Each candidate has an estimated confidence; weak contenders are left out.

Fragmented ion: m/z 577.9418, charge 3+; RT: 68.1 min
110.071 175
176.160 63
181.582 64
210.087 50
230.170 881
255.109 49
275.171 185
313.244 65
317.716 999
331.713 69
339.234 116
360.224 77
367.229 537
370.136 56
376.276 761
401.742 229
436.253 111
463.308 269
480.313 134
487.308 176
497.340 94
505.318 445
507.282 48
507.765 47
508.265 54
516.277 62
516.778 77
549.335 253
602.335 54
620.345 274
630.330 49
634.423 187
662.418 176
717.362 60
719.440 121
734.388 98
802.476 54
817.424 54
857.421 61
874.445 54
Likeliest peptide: [TMT6plex]-HLS[Phospho]LGT[Phospho]NDEK[TMT6plex]
Probability correct: 99%
Matched intensity: 64% | Bond coverage: 7 of 9 | Protein match: Uncharacterized protein (PF3D7_1318000, Q8IED6) | Location: 177-186 | Species: Plasmodium falciparum | Residues whose order the peaks leave open: S3-G5
Peaks accounted for: 110.071 -> imm(H) | 230.170 -> whole tag | 275.171 -> b3-H3PO4++ | 331.713 -> b4-H3PO4++ | 339.234 -> a1 | 360.224 -> b5-H3PO4++ | 367.229 -> b1 | 376.276 -> y1 | 480.313 -> b2 | 487.308 -> y2-H2O | 505.318 -> y2 | 549.335 -> b3-H3PO4 | 602.335 -> y3-H2O | 620.345 -> y3 | 662.418 -> b4-H3PO4 | 717.362 -> y4-NH3 | 719.440 -> b5-H3PO4 | 734.388 -> y4 | 817.424 -> b5 | 874.445 -> y6-H3PO4

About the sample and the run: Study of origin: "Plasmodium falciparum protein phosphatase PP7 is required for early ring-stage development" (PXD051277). Taxon: Plasmodium falciparum 3D7. Proteolysis: trypsin. Instrument: Orbitrap Eclipse; fragmentation: HCD.